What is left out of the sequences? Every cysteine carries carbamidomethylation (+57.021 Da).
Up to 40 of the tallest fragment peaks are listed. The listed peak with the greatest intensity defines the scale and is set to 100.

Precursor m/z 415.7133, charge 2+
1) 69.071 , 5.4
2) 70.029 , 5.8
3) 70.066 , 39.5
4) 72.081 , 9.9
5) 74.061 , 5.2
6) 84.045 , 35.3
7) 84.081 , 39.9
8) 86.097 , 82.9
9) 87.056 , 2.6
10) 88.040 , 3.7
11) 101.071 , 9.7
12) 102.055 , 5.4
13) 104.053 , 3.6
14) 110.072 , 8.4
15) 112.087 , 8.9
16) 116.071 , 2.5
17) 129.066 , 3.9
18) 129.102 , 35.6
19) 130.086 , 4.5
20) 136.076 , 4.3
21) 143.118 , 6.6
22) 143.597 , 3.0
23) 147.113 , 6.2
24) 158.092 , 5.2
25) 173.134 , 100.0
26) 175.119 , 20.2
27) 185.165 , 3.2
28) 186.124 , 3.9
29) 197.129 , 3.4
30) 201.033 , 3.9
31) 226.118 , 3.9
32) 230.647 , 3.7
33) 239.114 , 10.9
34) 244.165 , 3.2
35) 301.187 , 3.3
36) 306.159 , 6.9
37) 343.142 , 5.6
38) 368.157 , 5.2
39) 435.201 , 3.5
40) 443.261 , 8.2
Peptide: KGPEM(+15.99)PR
ID confidence: 85%
Also possible: -
Modifications: oxidation on M5
Calculated mass: 829.4116 Da
Precursor mass error: +0.5 ppm
Protein: Serine/threonine-protein kinase LMTK3 (LMTK3, Q96Q04)
Position in protein: 1203-1209
Observed mass: 829.412 Da
Fragment matches: 70.066 [immonium P]; 84.045 [immonium E-H2O]; 84.081 [immonium K-NH3]; 102.055 [immonium E]; 104.053 [immonium M]; 112.087 [immonium R-NH3]; 158.092 [y1-NH3]; 175.119 [y1]; 186.124 [b2]

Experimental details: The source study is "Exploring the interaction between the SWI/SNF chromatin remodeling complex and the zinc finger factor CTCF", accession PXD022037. The sample under study is from Homo sapiens. The sample: strain: WiT49; material: cell lysate immunoprecipitate; genotype: CTCF overexpression; treatment: anti-CTCF immunoprecipitation; lysate pretreatment: none. The protein sample was treated with trypsin for digestion. Recorded with HCD fragmentation (instrument: Q Exactive HF).